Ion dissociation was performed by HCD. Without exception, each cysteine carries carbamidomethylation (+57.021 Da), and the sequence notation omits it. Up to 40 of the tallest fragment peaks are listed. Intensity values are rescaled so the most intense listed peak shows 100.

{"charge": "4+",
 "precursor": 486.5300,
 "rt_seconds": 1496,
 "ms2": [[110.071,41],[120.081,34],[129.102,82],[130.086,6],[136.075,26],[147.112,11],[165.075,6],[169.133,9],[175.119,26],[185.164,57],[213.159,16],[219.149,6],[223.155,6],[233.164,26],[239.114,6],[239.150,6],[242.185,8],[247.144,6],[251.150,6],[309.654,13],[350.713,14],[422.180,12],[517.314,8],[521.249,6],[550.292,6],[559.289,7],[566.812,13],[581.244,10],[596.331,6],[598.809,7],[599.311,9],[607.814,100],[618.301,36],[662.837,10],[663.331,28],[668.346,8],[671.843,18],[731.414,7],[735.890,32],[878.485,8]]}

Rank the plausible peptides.
IVFIKQPSSQDALQGRR
Confidence in the match: 90%

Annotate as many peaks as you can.
mz,ion
120.081,imm F
130.086,y3³⁺
175.119,y1
185.164,a2
213.159,b2
219.149,VF-CO internal
242.185,IK internal
247.144,VF internal
350.713,y6²⁺
517.314,FIKQ internal
559.289,y10²⁺
598.809,y11-H2O²⁺
599.311,y11-H2O²⁺ iso1
607.814,y11²⁺
662.837,y12-H2O²⁺
663.331,y12-NH3²⁺
671.843,y12²⁺
735.890,y13²⁺

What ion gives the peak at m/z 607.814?
m/z 607.814 is labelled y11²⁺, which refers to the last 11 residues (PSSQDALQGRR), charge 2+.